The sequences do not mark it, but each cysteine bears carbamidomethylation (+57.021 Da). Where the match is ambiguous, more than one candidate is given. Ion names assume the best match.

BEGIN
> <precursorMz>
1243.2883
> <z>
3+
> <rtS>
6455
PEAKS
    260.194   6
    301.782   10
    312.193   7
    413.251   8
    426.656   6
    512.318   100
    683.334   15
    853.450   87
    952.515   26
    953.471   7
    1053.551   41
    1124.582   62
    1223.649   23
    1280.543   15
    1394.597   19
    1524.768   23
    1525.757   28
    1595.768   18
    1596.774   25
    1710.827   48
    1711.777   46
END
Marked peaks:
260.194 y(2) +LK
683.334 y(5) +YEM
853.450 y(7) +GL
952.515 y(8) +V
1053.551 y(9) +T
1124.582 y(10) +A
1223.649 y(11) +V
1524.768 y(14) +GDE
1595.768 y(15) +A
1710.827 y(16) +D
413.251 b(4)
512.318 b(5) +V
1596.774 y(15) M+1
Proposed peptides: {"KQGVVPLTFANENDYDLIDAGDEVATVGLYEMLK": 0.90}
Theoretical neutral mass: 3726.8339 Da | Error: +2.5 ppm | Intensity explained: 78% | Bond coverage: 12 of 33 | Measured neutral mass: 3726.843 Da

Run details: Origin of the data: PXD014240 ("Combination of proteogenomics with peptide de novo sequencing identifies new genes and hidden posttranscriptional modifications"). The sample was sourced from Sordaria macrospora. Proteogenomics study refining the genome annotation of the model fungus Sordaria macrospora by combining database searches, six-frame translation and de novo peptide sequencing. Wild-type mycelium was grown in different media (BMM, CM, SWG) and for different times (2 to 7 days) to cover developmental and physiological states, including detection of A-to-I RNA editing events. Recorded for this sample: strain: R19027 (wild type); genotype: wild type; genome: PRJNA391581; material: mycelium; time: 7 days; medium: BMM liquid medium; method: trypsin digestion, pH 8. The protease here was trypsin.